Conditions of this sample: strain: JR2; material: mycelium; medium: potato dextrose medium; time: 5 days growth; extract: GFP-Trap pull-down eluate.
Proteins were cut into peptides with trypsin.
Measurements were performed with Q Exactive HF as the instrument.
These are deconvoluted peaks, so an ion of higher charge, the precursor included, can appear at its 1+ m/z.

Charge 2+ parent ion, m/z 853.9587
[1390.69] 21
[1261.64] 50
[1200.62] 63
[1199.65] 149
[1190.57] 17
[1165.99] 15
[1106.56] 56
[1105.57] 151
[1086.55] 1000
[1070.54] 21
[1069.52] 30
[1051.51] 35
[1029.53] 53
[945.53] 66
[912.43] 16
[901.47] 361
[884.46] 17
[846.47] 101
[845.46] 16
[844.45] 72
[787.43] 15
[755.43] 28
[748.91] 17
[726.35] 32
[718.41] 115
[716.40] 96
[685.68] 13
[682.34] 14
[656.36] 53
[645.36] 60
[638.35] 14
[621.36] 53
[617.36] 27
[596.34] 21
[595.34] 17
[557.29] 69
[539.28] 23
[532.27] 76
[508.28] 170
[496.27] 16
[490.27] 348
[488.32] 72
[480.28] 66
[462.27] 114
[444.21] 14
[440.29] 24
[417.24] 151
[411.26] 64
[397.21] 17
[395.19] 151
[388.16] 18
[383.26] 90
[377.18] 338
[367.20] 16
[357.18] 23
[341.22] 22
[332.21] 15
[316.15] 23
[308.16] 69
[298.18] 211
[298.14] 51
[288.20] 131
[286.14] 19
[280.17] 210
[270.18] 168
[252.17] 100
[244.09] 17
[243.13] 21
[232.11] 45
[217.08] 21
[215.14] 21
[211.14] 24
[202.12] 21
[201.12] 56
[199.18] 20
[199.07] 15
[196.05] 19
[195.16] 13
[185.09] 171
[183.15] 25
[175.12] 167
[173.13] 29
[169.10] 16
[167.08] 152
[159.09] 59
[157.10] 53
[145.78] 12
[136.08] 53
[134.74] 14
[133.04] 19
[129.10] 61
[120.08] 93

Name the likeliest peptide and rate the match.
[Gln->pyro-Glu]-QVPSLIGQGGAALDELR - 99%

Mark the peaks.
157.10  int PS-28
167.08  int PS-18
173.13  int SL-28
175.12  y1
185.09  int PS
201.12  int SL
215.14  int EL-28
243.13  int EL
280.17  a3
288.20  y2
298.18  int PSL
308.16  b3
367.20  a4
377.18  b4-18
395.19  b4
411.26  int PSLI
417.24  y3
480.28  a5
490.27  b5-18
508.28  b5
532.27  y4
596.34  int PSLIGQ
621.36  b6
645.36  y5
716.40  y6
748.91  y15^2+
787.43  y7
844.45  y8
884.46  y9-17
901.47  y9
1029.53  y10
1069.52  y11-17
1086.55  y11
1199.65  y12